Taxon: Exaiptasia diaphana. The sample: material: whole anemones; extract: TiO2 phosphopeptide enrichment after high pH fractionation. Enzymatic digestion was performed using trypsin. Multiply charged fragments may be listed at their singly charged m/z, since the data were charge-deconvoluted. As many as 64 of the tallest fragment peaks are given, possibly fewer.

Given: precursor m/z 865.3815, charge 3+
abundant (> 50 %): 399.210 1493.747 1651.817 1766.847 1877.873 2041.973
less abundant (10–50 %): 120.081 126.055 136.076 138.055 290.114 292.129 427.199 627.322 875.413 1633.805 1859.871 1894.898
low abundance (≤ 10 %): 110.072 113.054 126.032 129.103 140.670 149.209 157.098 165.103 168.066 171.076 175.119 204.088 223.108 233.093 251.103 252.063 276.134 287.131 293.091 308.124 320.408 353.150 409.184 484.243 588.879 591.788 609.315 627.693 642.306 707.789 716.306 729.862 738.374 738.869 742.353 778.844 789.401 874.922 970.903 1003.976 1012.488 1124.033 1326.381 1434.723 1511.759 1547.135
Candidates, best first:
1. YSGFFQDGTPLTGSRAS(ph)DLDHSR (tentative)
2. YSGFFQDGTPLTGS(ph)RASDLDHSR (tentative)
Peak assignments for the leading candidate:
mz,ion
110.07,immonium H
120.08,immonium F
136.08,immonium Y
175.12,y1
223.11,a2
233.09,b2-H2O
251.10,b2
276.13,int FQ
290.11,b3-H2O
292.13,int SGF
308.12,b3
399.21,y3
591.79,y11-H3PO4++
609.32,y5-H2O
627.32,y5
642.31,y12-H3PO4++
742.35,y6
1493.75,y14-H3PO4
1651.82,y16-H3PO4
1766.85,y17-H3PO4
1894.90,y18-H3PO4
2041.97,y19-H3PO4